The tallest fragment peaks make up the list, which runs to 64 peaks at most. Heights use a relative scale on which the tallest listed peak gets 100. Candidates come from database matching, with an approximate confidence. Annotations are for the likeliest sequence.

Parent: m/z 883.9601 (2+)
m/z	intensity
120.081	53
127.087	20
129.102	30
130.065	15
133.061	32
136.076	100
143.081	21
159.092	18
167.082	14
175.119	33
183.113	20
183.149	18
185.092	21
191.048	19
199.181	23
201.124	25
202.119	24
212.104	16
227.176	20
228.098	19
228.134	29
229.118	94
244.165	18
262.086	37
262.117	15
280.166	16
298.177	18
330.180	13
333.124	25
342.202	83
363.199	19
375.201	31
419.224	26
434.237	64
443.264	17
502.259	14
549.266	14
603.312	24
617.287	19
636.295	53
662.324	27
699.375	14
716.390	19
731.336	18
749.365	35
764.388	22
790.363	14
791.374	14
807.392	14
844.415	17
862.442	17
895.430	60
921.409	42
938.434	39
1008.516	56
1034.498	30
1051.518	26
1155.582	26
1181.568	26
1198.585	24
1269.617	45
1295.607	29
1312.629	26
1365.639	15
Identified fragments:
120.081,imm. F
175.119,y1
199.181,int(LL-CO)
201.124,a2
227.176,int(LL)
228.134,int(LN)
229.118,b2
262.117,int(NF)
342.202,b3
363.199,y3
375.201,int(LNF)
434.237,y4
549.266,y5
636.295,y6
699.375,b6-NH3
716.390,b6
790.363,y7-NH3
791.374,y7-NH3 13C
807.392,y7
921.409,y8-NH3
938.434,y8
1034.498,y9-NH3
1051.518,y9
1181.568,y10-NH3
1198.585,y10
1295.607,y11-NH3
1312.629,y11
ID: IDLLNFIMK[+43.0058]SDASTR
Reliability: very likely
Theoretical neutral mass: 1765.9033 Da
Precursor mass error: +1.3 ppm
Bonds covered: 12 of 14
Taxon: Salpingoeca rosetta
Observed mass: 1765.906 Da
Stretches of unproven order: I1-D2, S13-T14

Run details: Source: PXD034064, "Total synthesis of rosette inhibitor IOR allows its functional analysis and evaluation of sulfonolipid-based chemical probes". Photoaffinity probe (7.5 µM) labelling with UV crosslinking, then click chemistry to biotin-TAMRA. Streptavidin enrichment with on-bead trypsin/Lys-C digestion, or in-gel digestion. Nano-LC on a 50 cm C18 column, DDA on Q Exactive Plus/HF. Proteolysis: trypsin.